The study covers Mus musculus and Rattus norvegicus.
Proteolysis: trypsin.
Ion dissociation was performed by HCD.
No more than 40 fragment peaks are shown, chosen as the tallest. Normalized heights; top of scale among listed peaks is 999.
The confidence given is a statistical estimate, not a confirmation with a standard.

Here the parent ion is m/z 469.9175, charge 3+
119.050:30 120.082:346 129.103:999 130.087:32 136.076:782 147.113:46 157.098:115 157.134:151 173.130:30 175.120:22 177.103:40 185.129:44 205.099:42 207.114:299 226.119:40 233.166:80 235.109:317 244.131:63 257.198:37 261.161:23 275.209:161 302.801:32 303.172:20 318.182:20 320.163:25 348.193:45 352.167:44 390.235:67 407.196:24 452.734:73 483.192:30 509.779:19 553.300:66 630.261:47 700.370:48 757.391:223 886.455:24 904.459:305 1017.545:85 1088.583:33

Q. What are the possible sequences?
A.
1. GVYAIFGFYDKK (prob. 0.99)

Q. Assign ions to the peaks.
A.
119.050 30 n/a
120.082 346 immonium F
129.103 999 a2
130.087 32 y1-NH3
136.076 782 immonium Y
147.113 46 y1
157.098 115 b2
157.134 151 internal AI-CO
173.130 30 n/a
175.120 22 n/a
177.103 40 internal FG-CO
185.129 44 internal AI
205.099 42 internal FG
207.114 299 internal YA-CO
226.119 40 n/a
233.166 80 internal IF-CO
235.109 317 internal YA
244.131 63 internal DK
257.198 37 y2-H2O
261.161 23 internal IF
275.209 161 y2
302.801 32 n/a
303.172 20 n/a
318.182 20 internal IFG
320.163 25 b3
348.193 45 internal YAI
352.167 44 internal FGF
390.235 67 y3
407.196 24 internal YDK
452.734 73 y7(2+)
483.192 30 internal GFYD
509.779 19 n/a
553.300 66 y4
630.261 47 n/a
700.370 48 y5
757.391 223 y6
886.455 24 y7-H2O
904.459 305 y7
1017.545 85 y8
1088.583 33 y9

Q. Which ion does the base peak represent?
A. The peak at m/z 129.103 is a2: the first 2 residues (GV), charge 1+, minus CO.

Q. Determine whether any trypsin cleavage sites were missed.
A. Missed after K11; count 1.